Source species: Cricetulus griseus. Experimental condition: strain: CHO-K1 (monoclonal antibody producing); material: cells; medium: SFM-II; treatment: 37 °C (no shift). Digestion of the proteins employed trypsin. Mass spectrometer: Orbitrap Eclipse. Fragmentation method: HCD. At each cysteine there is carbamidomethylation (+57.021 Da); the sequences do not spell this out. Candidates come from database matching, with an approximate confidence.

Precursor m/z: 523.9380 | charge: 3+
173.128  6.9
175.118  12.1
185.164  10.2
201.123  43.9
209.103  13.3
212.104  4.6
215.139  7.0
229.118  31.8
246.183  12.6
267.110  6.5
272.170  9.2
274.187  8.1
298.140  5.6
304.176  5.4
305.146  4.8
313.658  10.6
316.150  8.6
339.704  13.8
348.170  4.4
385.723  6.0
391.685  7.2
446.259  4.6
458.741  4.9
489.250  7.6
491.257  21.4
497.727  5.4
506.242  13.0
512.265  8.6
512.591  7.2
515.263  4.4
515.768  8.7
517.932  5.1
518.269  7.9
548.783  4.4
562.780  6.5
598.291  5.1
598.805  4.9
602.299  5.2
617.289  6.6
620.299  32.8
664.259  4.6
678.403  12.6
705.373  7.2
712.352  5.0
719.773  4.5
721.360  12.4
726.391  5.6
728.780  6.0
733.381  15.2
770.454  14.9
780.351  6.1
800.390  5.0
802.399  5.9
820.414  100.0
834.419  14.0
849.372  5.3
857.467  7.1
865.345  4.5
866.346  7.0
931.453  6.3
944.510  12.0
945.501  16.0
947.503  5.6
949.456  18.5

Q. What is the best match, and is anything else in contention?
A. KGTAMHSSPNLAEVK
Probability: 0.99

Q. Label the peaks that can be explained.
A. 246.183 [y(2)], 305.146 [b(6)-NH3 2+], 313.658 [b(6) 2+], 348.170 [b(7)-H2O 2+], 385.723 [y(7) 2+], 391.685 [b(8)-H2O 2+], 446.259 [y(4)], 489.250 [b(5)], 497.727 [b(10)-NH3 2+], 506.242 [b(10) 2+], 517.932 [parent-H2O 3+], 518.269 [parent-NH3 3+], 562.780 [b(11) 2+], 598.291 [b(12) 2+], 712.352 [b(14) 2+], 721.360 [y(14) 2+], 770.454 [y(7)], 857.467 [y(8)], 944.510 [y(9)]
Probable co-eluting peptide: VESLESQTR, charge 2, m/z 524.76; its peaks: 175.118 [y(1)], 229.118 [b(2)], 316.150 [b(3)], 491.257 [y(4)], 620.299 [y(5)], 733.381 [y(6)], 820.414 [y(7)], 949.456 [y(8)]